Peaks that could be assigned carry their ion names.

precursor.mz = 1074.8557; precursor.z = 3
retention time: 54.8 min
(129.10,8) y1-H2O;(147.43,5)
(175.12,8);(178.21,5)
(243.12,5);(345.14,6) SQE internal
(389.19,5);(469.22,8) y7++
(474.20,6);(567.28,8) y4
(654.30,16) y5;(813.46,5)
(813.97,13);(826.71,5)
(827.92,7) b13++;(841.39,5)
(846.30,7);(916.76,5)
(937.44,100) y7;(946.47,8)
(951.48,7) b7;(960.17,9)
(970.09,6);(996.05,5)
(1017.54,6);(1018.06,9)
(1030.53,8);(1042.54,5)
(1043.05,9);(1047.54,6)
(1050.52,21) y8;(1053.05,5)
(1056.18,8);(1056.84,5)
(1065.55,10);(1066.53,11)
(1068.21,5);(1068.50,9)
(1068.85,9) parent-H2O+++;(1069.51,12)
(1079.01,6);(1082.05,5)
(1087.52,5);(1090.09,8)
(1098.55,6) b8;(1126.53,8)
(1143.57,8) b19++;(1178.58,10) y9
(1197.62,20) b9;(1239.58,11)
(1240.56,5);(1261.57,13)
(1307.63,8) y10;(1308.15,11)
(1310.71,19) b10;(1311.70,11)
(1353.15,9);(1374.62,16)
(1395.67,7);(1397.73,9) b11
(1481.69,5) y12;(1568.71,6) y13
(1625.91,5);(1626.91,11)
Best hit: FWNVRTFFVLSQESSSEQLPWSYQEK (confidence 99%)
Elemental formula: C150H212N36O44 | Calculated mass: 3221.5458 Da | Backbone bonds with an ion: 13 of 25

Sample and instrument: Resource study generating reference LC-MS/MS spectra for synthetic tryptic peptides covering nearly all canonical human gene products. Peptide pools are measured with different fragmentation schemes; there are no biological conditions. Experimental condition: run type: standard. Peptides were fragmented with HCD. The peptides are synthetic standards.